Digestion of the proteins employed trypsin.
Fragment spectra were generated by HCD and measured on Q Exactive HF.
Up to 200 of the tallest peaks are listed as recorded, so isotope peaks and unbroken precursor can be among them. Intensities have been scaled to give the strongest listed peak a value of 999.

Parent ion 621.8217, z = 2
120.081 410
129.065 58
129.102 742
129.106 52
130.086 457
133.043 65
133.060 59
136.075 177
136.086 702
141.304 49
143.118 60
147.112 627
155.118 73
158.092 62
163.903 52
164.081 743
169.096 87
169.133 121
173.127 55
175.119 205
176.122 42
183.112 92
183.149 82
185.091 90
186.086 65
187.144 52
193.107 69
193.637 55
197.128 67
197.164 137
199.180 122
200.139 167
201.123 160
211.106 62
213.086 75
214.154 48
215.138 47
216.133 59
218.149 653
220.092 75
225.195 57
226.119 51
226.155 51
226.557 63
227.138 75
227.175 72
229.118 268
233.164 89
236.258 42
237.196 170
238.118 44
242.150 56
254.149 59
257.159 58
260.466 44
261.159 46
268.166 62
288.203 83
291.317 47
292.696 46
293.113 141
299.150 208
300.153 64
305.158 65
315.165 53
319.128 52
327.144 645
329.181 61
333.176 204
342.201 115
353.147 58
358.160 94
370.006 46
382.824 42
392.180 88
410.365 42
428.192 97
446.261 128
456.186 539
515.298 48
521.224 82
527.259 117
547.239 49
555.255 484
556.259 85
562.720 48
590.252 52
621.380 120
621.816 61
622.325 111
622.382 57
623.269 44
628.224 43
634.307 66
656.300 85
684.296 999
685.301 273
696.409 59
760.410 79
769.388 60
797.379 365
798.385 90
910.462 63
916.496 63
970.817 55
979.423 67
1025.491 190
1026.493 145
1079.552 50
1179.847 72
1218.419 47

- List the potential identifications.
  [Delta:H(2)C(2)]-HYEVEILDAK
Assignment confidence: strong

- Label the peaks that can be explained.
  y1-H2O at 129.102, y1-NH3 at 130.086, Imm-Y at 136.075, a1 at 136.086, y1 at 147.112, b1 at 164.081, int IL-CO at 199.180, y2-H2O at 200.139, y2-NH3 at 201.123, int EV-H2O at 211.106, y2 at 218.149, int IL at 227.175, int EV at 229.118, int YE at 293.113, a2 at 299.150, int LDA at 300.153, y3-H2O at 315.165, b2 at 327.144, y3 at 333.176, int VEI at 342.201, int EVE at 358.160, int YEV at 392.180, a3 at 428.192, y4 at 446.261, b3 at 456.186, int YEVE at 521.224, a4 at 527.259, b4 at 555.255, b4 13C at 556.259, prec²⁺ at 621.816, a5 at 656.300, b5 at 684.296, b5 13C at 685.301, a6 at 769.388, b6 at 797.379, b6 13C at 798.385, b7 at 910.462, y8 at 916.496, b8 at 1025.491, b8 13C at 1026.493, y9 at 1079.552